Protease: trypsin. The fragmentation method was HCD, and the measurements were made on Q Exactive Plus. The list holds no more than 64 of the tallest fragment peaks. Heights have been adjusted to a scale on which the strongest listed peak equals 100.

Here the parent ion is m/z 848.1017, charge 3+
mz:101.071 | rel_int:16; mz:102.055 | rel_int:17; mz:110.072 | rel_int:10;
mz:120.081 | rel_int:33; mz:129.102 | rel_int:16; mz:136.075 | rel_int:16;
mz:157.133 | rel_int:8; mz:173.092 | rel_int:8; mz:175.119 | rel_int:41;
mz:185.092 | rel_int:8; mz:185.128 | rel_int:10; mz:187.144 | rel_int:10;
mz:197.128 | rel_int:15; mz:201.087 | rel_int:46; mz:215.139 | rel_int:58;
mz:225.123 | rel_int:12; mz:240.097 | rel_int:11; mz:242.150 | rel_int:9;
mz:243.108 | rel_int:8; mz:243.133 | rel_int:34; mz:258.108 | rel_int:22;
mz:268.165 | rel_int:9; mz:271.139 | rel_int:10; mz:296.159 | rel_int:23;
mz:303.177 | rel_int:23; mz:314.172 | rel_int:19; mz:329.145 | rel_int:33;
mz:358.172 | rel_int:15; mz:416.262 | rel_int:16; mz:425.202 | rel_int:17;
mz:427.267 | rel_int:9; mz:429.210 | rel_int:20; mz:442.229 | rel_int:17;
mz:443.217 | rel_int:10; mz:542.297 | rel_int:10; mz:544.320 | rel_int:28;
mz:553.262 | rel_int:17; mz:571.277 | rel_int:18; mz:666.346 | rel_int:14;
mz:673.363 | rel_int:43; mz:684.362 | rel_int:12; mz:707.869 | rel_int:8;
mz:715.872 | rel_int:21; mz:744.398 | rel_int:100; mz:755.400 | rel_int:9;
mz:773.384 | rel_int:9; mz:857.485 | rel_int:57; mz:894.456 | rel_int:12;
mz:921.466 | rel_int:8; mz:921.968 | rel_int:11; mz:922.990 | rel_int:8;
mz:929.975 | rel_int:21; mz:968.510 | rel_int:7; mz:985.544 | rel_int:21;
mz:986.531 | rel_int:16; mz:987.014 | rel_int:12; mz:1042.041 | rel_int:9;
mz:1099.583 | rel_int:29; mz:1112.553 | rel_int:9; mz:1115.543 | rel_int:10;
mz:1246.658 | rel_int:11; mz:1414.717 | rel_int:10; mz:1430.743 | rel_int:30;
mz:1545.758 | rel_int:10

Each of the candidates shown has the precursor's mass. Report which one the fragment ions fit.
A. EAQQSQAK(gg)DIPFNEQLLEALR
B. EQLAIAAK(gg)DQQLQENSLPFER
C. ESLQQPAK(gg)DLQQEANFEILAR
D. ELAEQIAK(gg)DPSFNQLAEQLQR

D, sequence ELAEQIAK(gg)DPSFNQLAEQLQR. The matched b and y ions number 3 for A, 3 for B, 1 for C and 24 for D.

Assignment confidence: 0.99
Annotation: 101.071 -> immonium Q; 102.055 -> a1; 120.081 -> immonium F; 157.133 -> internal-LA-CO; 173.092 -> internal-AE-CO; 175.119 -> y1; 185.092 -> internal-PS; 185.128 -> internal-LA; 201.087 -> internal-AE; 215.139 -> a2; 225.123 -> b2-H2O; 240.097 -> internal-EQ-H2O; 242.150 -> internal-QI; 243.108 -> internal-NQ; 243.133 -> b2; 258.108 -> internal-EQ; 296.159 -> b3-H2O; 303.177 -> y2; 314.172 -> b3; 329.145 -> internal-AEQ; 358.172 -> internal-K(gg)D; 416.262 -> y3; 425.202 -> b4-H2O; 427.267 -> internal-IAK(gg); 429.210 -> internal-AK(gg)D; 442.229 -> internal-LAEQ; 443.217 -> b4; 542.297 -> internal-IAK(gg)D; 544.320 -> y4; 553.262 -> b5-H2O; 571.277 -> b5; 666.346 -> b6-H2O; 673.363 -> y5; 684.362 -> b6; 715.872 -> y12++; 744.398 -> y6; 755.400 -> b7; 773.384 -> y13++; 857.485 -> y7; 894.456 -> y14++; 921.466 -> y15-NH3++; 921.968 -> y15-NH3++ isotope; 929.975 -> y15++; 968.510 -> y8-NH3; 985.544 -> y8; 986.531 -> y16++; 1042.041 -> y17-NH3++; 1099.583 -> y9; 1112.553 -> b9; 1246.658 -> y10; 1430.743 -> y12; 1545.758 -> y13